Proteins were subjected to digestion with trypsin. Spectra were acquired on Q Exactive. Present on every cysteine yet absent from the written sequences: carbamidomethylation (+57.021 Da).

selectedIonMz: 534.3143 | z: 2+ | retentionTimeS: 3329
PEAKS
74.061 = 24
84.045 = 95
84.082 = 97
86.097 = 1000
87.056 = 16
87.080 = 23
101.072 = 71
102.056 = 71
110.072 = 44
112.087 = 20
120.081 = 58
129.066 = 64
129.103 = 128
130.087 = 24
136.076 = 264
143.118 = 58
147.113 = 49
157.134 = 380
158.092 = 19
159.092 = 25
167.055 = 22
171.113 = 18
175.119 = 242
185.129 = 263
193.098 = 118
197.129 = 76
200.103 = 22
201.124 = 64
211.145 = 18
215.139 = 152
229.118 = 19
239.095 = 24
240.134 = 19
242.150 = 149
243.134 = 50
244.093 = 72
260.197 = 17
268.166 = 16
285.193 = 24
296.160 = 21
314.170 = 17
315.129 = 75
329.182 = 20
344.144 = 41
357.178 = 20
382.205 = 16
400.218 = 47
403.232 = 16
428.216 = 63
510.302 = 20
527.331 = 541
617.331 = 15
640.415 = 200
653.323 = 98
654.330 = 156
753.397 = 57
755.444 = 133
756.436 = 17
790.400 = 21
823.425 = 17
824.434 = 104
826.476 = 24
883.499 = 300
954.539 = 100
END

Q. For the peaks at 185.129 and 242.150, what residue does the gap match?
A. Gap 57.021: glycine (G), residue mass 57.021.

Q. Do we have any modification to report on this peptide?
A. No modification to report.

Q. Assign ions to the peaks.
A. 86.097 (immonium L/I) | 101.072 (int AG-CO) | 112.087 (immonium R-NH3) | 129.066 (int AG) | 157.134 (a2) | 158.092 (y1-NH3) | 175.119 (y1) | 185.129 (b2) | 200.103 (int AGA) | 201.124 (int DI-CO) | 211.145 (int IP) | 229.118 (int DI) | 240.134 (int PAA) | 242.150 (b3) | 244.093 (int GAD) | 315.129 (int AGAD) | 357.178 (int GADI) | 400.218 (a5) | 428.216 (b5) | 510.302 (y5-NH3) | 527.331 (y5) | 640.415 (y6) | 755.444 (y7) | 826.476 (y8) | 883.499 (y9) | 954.539 (y10)

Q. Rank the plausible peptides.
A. LAGADIPAAIR
Probability correct: 0.99